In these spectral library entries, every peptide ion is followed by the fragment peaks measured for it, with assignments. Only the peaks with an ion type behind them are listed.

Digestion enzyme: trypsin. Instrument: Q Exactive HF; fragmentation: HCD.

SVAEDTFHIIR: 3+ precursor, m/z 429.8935
  120.081: 0.37 immonium F
  158.092: 0.06 y1-NH3
  159.112: 1.00 a2
  175.119: 0.30 y1
  187.107: 0.14 b2
  269.675: 0.08 y4(2+)
  282.143: 0.09 internal-VAE-H2O
  288.203: 0.14 y2
  300.155: 0.18 internal-VAE
  316.113: 0.08 internal-AED
  401.283: 0.12 y3
  451.249: 0.07 y7(2+)
  506.764: 0.07 y8-H2O(2+)
  538.346: 0.25 y4
  551.290: 0.10 y9(2+)
  685.410: 0.17 y5
  786.465: 0.10 y6
  901.488: 0.25 y7
Reliability: firm

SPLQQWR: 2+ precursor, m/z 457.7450
  157.097: 0.57 a2
  158.093: 0.06 y1-NH3
  159.092: 0.10 immonium W
  175.119: 0.33 y1
  183.149: 0.33 internal-PL-CO
  185.092: 0.36 b2
  211.144: 0.15 internal-PL
  242.150: 0.40 internal-LQ
  280.165: 0.08 b3-H2O
  298.176: 0.08 b3
  339.204: 0.06 internal-PLQ
  344.169: 0.07 y2-NH3
  361.198: 0.14 y2
  405.718: 0.06 y6-NH3(2+)
  414.229: 0.36 y6(2+)
  489.256: 0.35 y3
  599.303: 0.07 y4-H2O
  600.288: 0.21 y4-NH3
  617.315: 0.96 y4
  713.370: 0.07 y5-NH3
  730.398: 1.00 y5
  827.452: 0.11 y6
Reliability: firm

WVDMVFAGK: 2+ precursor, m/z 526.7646
  120.081: 0.89 immonium F
  129.102: 0.57 y1-H2O
  130.086: 0.23 y1-NH3
  147.113: 0.38 y1
  159.091: 1.00 immonium W
  187.108: 0.07 y2-NH3
  204.134: 0.32 y2
  219.080: 0.06 internal-DM-CO
  247.074: 0.19 internal-DM
  258.160: 0.76 a2
  275.172: 0.30 y3
  286.154: 0.06 b2
  346.142: 0.34 internal-VDM
  422.240: 0.42 y4
  493.212: 0.10 internal-DMVF
  518.257: 0.10 p-NH3(2+)
  521.308: 0.26 y5
  652.348: 0.14 y6
  767.375: 0.56 y7
  866.442: 0.27 y8
Reliability: firm

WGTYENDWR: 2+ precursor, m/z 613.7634
  136.075: 0.33 immonium Y
  158.093: 0.03 y1-NH3
  159.077: 0.04 internal-GT
  159.091: 1.00 immonium W
  175.119: 0.18 y1
  237.123: 0.09 internal-TY-CO
  244.108: 0.16 b2
  265.118: 0.04 internal-TY
  293.113: 0.03 internal-YE
  327.143: 0.05 b3-H2O
  344.171: 0.05 y2-NH3
  345.155: 0.09 b3
  361.198: 0.86 y2
  476.224: 0.04 y3
  573.240: 0.04 y4-NH3
  590.267: 0.20 y4
  701.296: 0.07 y5-H2O
  702.288: 0.05 y5-NH3
  719.309: 0.31 y5
  865.344: 0.03 y6-NH3
  882.373: 0.36 y6
  965.407: 0.02 y7-H2O
  966.393: 0.02 y7-NH3
  983.420: 0.28 y7
  1022.429: 0.10 y8-H2O
  1040.441: 0.66 y8
Reliability: firm

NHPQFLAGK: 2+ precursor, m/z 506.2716
  120.081: 0.14 immonium F
  129.102: 0.42 y1-H2O
  130.086: 0.17 y1-NH3
  147.113: 0.22 y1
  186.123: 0.09 y2-H2O
  187.108: 0.04 y2-NH3
  204.134: 0.28 y2
  224.114: 0.25 a2
  226.119: 0.22 internal-PQ
  235.082: 0.84 b2-NH3
  252.109: 0.94 b2
  275.171: 0.17 y3
  373.188: 0.25 internal-PQF
  380.721: 0.08 y7(2+)
  388.258: 0.08 y4
  449.253: 0.10 y8(2+)
  477.218: 0.05 b4
  486.271: 0.16 internal-PQFL
  497.759: 0.12 p-NH3(2+)
  535.324: 0.14 y5
  557.308: 0.13 internal-PQFLA
  596.294: 0.04 a5
  607.261: 0.05 b5-NH3
  624.287: 0.15 b5
  646.357: 0.03 y6-NH3
  663.383: 0.06 y6
  709.375: 0.03 a6
  720.348: 0.04 b6-NH3
  737.370: 0.10 b6
  760.435: 1.00 y7
  791.384: 0.03 b7-NH3
  808.410: 0.06 b7
  865.436: 0.03 b8
Reliability: firm

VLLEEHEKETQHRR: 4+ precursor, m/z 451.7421
  175.119: 0.17 y1
  185.165: 0.59 a2
  199.181: 0.25 internal-LL-CO
  213.159: 0.16 b2
  215.139: 0.18 internal-LE-CO
  227.174: 0.08 internal-LL
  243.134: 0.15 internal-LE
  249.098: 0.04 internal-EH-H2O
  267.109: 0.05 internal-EH
  349.197: 0.12 y5(2+)
  378.141: 0.03 internal-EEH-H2O
  396.151: 0.02 internal-EEH
  407.546: 0.23 y9(3+)
  413.716: 0.04 y6(2+)
  469.254: 0.02 y7-NH3(2+)
  477.765: 0.17 y7(2+)
  493.574: 0.26 y11(3+)
  509.232: 0.03 internal-LEEH
  531.269: 1.00 y12(3+)
  533.771: 0.02 y8-NH3(2+)
  542.287: 0.26 y8(2+)
  568.963: 0.26 y13(3+)
  602.305: 0.06 y9-NH3(2+)
  610.816: 0.42 y9(2+)
  666.332: 0.07 y10-H2O(2+)
  666.829: 0.12 y10-NH3(2+)
  675.337: 0.51 y10(2+)
  730.855: 0.13 y11-H2O(2+)
  731.349: 0.14 y11-NH3(2+)
  739.858: 0.67 y11(2+)
  796.403: 0.15 y12(2+)
Reliability: firm